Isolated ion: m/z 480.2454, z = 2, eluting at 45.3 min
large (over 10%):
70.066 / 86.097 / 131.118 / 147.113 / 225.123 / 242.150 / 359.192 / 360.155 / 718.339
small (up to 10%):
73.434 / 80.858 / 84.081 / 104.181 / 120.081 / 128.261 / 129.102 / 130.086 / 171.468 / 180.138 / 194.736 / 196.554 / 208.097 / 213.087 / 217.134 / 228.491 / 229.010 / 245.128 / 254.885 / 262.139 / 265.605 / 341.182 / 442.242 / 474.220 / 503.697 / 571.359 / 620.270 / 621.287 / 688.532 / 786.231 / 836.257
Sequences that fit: {"LQPFDPDK": "99%"}
Calculated monoisotopic mass: 958.4760 Da; Intensity explained: 73%; Bond coverage: 6 of 7; Protein's organism: Sparus aurata; Observed mass: 958.476 Da; Residues the ladder does not order: L1-Q2
Fragment matches:
* 147.113 = y1
* 262.139 = y2
* 359.192 = y3
* 474.220 = y4
* 621.287 = y5
* 718.339 = y6
* 242.150 = b2
* 129.102 = y1-18
* 130.086 = y1-17
* 341.182 = y3-18
* 225.123 = b2-17
* 213.087 = int. DP
* 217.134 = int. PF-28
* 245.128 = int. PF
* 360.155 = int. PFD
* 70.066 = Imm-P
* 84.081 = Imm-K-17
* 86.097 = Imm-L/I
* 120.081 = Imm-F

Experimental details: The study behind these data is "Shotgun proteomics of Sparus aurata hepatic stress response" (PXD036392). Origin (species): Sparus aurata. Conditions of this sample: material: liver; trial: net handling; time: 45 days. The enzyme used for digestion was trypsin. Spectra were acquired on Q Exactive.